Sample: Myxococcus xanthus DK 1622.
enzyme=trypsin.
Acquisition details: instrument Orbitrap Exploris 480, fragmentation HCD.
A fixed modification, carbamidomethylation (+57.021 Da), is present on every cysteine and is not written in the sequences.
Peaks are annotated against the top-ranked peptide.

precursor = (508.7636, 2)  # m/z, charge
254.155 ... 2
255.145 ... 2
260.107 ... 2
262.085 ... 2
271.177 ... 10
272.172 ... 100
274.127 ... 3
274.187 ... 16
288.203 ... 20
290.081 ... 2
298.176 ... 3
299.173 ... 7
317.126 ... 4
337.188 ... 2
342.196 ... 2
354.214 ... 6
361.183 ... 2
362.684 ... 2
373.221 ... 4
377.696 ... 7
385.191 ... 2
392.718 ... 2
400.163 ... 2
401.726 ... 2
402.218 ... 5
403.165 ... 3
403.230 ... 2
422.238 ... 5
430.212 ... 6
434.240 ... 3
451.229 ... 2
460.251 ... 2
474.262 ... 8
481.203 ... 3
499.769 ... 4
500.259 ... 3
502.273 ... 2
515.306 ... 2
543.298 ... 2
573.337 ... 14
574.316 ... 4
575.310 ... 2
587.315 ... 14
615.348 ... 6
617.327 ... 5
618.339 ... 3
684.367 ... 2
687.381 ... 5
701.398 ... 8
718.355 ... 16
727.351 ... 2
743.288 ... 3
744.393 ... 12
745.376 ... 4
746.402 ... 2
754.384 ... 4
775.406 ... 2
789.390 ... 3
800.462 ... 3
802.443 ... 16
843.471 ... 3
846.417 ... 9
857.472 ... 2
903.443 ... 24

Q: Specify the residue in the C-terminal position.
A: R (arginine).

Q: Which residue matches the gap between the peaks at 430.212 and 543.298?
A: The peaks are 113.086 apart, matching leucine or isoleucine (L/I) with residue mass 113.084.

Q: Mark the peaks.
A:
ion	m/z
y2	272.172
y5	587.315
y6	718.355
y7	789.390
y8	846.417
y9	903.443
b4	299.173
b5	430.212
b6	543.298
y2-NH3	255.145
b8-H2O	727.351
a4	271.177
a5	402.218
parent-NH3 2+	500.259
internal GAM	260.107
internal GGAM	317.126

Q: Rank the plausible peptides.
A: LGGAMLSDPR
Match confidence: confident, 99%

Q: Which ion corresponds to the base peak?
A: At m/z 272.172: y2, corresponding to the last 2 residues (PR), charge 1+.

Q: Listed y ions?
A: y2, y5, y6, y7, y8 and y9.